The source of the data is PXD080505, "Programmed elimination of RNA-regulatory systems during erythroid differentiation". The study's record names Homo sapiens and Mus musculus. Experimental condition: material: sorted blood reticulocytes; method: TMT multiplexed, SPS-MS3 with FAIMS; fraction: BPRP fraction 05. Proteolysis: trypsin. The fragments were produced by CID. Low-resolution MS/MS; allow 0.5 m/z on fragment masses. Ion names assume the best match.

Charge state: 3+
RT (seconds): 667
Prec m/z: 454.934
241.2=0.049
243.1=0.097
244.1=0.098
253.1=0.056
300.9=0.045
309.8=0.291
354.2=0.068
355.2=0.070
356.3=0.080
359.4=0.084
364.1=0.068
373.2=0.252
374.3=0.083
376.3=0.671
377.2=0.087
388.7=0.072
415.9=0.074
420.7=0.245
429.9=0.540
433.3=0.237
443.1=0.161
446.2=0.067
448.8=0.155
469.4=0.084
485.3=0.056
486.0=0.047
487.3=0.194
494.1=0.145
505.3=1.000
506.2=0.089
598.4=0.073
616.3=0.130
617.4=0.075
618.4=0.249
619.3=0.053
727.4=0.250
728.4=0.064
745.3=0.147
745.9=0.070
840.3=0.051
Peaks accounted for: 376.3 (y1 +K[+229.1629]), 505.3 (y2 +E), 253.1 (y2^2+), 618.4 (y3 +L), 309.8 (y3^2+), 487.3 (b2 +EK[+229.1629]), 244.1 (b2^2+), 616.3 (b3 +E), 745.3 (b4 +E), 373.2 (b4^2+), 429.9 (b5^2+ +L), 494.1 (b6^2+ +E), 469.4 (b2-18), 598.4 (b3-18), 727.4 (b4-18), 840.3 (b5-18), 420.7 (b5-18^2+), 485.3 (b6-18^2+), 377.2 (y1 M+1), 506.2 (y2 M+1), 619.3 (y3 M+1), 728.4 (b4-18 M+1)
Peptide call: EK[+229.1629]EELEK[+229.1629] (high)
Calculated monoisotopic mass: 1361.7808 Da
Matched intensity: 75%
Bond coverage: 5 of 6
Precursor neutral mass: 1361.780 Da
Residues the ladder does not order: E1-K2